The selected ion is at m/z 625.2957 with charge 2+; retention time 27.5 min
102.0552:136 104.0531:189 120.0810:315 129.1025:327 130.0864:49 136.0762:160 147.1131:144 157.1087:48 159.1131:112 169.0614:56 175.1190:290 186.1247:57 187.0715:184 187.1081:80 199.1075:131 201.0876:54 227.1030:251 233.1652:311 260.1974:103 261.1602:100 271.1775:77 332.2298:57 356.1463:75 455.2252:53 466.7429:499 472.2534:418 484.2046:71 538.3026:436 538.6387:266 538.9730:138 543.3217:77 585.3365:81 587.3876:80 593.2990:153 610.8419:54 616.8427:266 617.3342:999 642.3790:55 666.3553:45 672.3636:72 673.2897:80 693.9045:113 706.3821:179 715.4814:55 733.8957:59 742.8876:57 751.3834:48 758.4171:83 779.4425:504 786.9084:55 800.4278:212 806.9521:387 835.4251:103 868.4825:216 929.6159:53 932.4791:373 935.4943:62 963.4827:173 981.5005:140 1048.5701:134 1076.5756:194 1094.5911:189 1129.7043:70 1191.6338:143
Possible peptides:
1. EGMPEIAM[Oxidation]DLK - 99%
PTMs: oxidation on M8 | Calculated mass: 1248.5730 Da | Error: +3.1 ppm | Cleavages seen: 7 of 10 | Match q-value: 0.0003 | Source protein: Glycine--tRNA ligase (glyS, Q6M0Q7) | Protein positions: 492-502 | Taxon: Methanococcus maripaludis | Precursor neutral mass: 1248.577 Da | Order taken from the database: E1-G2, A7-D9
Ion assignments:
102.0552 a1
104.0531 Imm-M
129.1025 y1-18
130.0864 y1-17
147.1131 y1
169.0614 b2-18
187.0715 b2
260.1974 y2
466.7429 y8^2+
593.2990 y5
642.3790 y6-64
673.2897 internal PEIAM[Oxidation]D
706.3821 y6
835.4251 y7
868.4825 y8-64
932.4791 y8
Probably mixed in: RLSDISQYLR [z=2] - y1 175.1190, b4 472.2534, b5 585.3365, y5 666.3553, y6 779.4425, b7 800.4278, y8 981.5005, b9 1076.5756, y9 1094.5911

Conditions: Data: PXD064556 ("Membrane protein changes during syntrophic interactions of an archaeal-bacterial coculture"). Organisms in this study: Nitratidesulfovibrio vulgaris str. Hildenborough and Methanococcus maripaludis S2. The protease here was trypsin. MS/MS on Orbitrap Exploris 480, fragmentation by HCD.